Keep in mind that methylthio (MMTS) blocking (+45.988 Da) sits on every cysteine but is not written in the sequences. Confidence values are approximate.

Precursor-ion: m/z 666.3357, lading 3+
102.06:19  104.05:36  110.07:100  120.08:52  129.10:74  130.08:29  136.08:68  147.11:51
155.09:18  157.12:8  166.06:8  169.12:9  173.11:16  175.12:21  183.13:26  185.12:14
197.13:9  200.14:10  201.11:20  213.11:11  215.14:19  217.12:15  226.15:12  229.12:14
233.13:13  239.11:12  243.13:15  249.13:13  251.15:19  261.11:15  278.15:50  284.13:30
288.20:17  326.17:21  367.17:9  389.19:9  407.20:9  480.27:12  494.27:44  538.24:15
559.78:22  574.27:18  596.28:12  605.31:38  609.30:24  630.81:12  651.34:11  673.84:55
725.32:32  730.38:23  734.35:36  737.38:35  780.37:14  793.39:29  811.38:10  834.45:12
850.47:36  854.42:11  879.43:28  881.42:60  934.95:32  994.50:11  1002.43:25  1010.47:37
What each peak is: 147.11 y1, 407.20 y3, 538.24 y4, 780.37 y6, 879.43 y7, 1010.47 y8, 574.27 y9(2+), 630.81 y10(2+), 793.39 y13(2+), 934.95 y16(2+), 737.38 b7, 850.47 b8, 494.27 b9(2+), 559.78 b10(2+), 673.84 b12(2+), 730.38 b13(2+), 389.19 y3-H2O, 326.17 int. PID, 102.06 immonium E, 104.05 immonium M, 110.07 immonium H
Assignment: KPGEPIDLHMVEIMEMK
Reliability: 99%
Modified residues: none
Chemical formula: C87H145N21O26S3
Calculated mass: 1995.9832 Da
Intensity explained: 41%
Bond coverage: 11 of 16
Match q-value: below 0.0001
Observed mass: 1995.985 Da

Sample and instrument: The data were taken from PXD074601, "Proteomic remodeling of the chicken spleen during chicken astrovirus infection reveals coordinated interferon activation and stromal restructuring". In terms of species, the sample is from Gallus gallus. The protein sample was treated with trypsin for digestion. Instrument | Q Exactive.